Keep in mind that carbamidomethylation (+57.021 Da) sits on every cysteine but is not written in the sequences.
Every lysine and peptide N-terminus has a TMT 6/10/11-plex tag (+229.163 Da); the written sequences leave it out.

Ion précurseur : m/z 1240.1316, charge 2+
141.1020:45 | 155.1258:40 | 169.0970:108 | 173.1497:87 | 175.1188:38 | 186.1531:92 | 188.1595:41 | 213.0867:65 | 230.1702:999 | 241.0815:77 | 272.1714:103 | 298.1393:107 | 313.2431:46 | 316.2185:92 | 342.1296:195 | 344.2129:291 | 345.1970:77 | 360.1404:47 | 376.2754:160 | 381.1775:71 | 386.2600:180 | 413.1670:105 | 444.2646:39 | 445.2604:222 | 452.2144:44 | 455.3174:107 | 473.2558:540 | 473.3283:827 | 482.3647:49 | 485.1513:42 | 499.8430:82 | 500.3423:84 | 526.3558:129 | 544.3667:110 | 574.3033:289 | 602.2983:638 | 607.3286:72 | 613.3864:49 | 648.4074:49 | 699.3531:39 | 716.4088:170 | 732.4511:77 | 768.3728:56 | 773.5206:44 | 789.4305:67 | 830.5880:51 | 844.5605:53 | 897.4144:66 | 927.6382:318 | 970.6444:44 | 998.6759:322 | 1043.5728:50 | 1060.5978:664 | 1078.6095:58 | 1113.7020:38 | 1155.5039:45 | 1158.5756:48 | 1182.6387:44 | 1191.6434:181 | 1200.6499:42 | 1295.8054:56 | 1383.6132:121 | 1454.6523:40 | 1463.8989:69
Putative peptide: NEEPS(ph)EEEIDAPKPK, firm, 99%
Calculated mass: 2478.2500 Da
Mass error: -0.5 ppm
From protein: Nucleolar RNA helicase 2 (DDX21, Q9NR30)
Species: Homo sapiens
Annotation: 141.1020 int. AP-CO, 169.0970 int. AP, 230.1702 whole tag, 316.2185 a1, 344.2129 b1, 376.2754 y1, 445.2604 a2, 455.3174 y2-H2O, 473.2558 b2, 473.3283 y2, 526.3558 int. APK, 574.3033 a3, 602.2983 b3, 699.3531 b4, 768.3728 b5-H3PO4, 830.5880 y3, 897.4144 b6-H3PO4, 927.6382 y4, 998.6759 y5, 1113.7020 y6, 1155.5039 b8-H3PO4, 1383.6132 b10-H3PO4, 1454.6523 b11-H3PO4

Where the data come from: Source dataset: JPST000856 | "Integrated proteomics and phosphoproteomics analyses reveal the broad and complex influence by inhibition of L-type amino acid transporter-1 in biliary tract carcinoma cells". The sample was prepared from Homo sapiens. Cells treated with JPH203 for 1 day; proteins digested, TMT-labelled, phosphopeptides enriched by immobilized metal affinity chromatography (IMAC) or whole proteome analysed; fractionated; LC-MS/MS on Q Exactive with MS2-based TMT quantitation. Proteins were subjected to digestion with trypsin. Acquisition instrument: Q Exactive.